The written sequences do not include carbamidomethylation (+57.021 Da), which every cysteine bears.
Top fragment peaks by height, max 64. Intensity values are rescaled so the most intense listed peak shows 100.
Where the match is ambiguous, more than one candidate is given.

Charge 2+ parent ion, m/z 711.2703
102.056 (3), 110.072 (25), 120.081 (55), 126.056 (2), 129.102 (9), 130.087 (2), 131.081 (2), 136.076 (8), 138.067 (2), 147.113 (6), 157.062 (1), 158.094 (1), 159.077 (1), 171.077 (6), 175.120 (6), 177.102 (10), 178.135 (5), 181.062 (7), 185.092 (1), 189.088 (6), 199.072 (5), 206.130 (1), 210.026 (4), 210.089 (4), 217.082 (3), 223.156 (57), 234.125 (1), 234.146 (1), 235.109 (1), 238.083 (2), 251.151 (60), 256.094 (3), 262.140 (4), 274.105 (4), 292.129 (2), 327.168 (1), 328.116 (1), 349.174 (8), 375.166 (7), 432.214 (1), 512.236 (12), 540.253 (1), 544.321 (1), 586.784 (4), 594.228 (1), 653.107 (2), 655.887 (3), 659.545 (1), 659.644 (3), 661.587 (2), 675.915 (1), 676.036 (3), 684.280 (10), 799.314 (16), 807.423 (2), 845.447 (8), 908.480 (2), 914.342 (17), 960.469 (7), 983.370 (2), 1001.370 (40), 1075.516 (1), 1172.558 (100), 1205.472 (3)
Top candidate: ESGFSDDGDYSDK
Chance of being right: 99%
Also possible: none close
Modifications: none | Elemental formula: C58H80N14O28 | Calculated monoisotopic mass: 1420.5266 Da | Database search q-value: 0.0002 | Protein's organism: Trypanosoma brucei | Precursor neutral mass: 1420.526 Da | Order not shown by the fragments: E1-S2, G8-D9
Matched peaks: 102.056 a1 | 120.081 Imm-F | 129.102 y1-H2O | 130.087 y1-NH3 | 136.076 Imm-Y | 147.113 y1 | 189.088 a2 | 199.072 b2-H2O | 217.082 b2 | 256.094 b3-H2O | 262.140 y2 | 274.105 b3 | 292.129 int(SGF) | 349.174 y3 | 512.236 y4 | 594.228 y11-H2O²⁺ | 684.280 y6 | 799.314 y7 | 914.342 y8 | 983.370 y9-H2O | 1001.370 y9 | 1205.472 y11

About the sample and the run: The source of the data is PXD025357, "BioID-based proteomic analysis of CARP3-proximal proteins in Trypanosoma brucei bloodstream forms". organism=Trypanosoma brucei. Recorded for this sample: material: cells; time: bloodstream form. Proteins were proteolysed with trypsin. Data were collected on Q Exactive. Where isotope peaks gave a fragment's charge, it was converted to its singly charged m/z.